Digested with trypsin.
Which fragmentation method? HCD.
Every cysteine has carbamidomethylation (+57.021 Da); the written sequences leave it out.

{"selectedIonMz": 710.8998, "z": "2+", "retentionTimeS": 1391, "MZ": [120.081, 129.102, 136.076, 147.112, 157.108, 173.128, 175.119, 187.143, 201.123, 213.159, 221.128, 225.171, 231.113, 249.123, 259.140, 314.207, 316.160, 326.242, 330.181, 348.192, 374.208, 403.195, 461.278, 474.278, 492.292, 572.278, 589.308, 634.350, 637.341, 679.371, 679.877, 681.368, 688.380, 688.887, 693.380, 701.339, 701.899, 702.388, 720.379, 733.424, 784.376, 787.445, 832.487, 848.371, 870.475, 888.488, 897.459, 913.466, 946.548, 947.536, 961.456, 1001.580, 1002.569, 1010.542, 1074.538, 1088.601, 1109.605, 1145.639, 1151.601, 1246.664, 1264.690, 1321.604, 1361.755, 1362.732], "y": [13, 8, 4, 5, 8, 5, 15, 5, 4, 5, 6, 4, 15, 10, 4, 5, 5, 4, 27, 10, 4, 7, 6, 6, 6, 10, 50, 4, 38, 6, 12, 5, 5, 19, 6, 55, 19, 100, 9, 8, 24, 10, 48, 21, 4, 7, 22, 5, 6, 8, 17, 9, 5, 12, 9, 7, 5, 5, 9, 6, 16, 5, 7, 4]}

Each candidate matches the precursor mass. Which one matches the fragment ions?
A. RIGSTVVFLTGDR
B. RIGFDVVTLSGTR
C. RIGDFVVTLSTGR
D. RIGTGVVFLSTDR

Best fit: B
b and y ions matched in the spectrum: 4 for A, 15 for B, 13 for C and 4 for D.

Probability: 0.99
Ions assigned: 175.12 y(1) | 634.35 y(6) | 733.42 y(7) | 832.49 y(8) | 1151.60 y(11) | 1264.69 y(12) | 474.28 b(4) | 589.31 b(5) | 688.38 b(6) | 787.45 b(7) | 888.49 b(8) | 1001.58 b(9) | 1088.60 b(10) | 1145.64 b(11) | 1246.66 b(12) | 157.11 y(1)-18 | 259.14 y(2)-17 | 316.16 y(3)-17 | 403.20 y(4)-17 | 572.28 b(5)-17 | 870.48 b(8)-18 | 492.29 b(9)-18^2 | 701.90 prec-18^2 | 702.39 prec-17^2 | 173.13 internal-VT-28 | 201.12 internal-VT | 314.21 internal-VTL | 120.08 Imm-F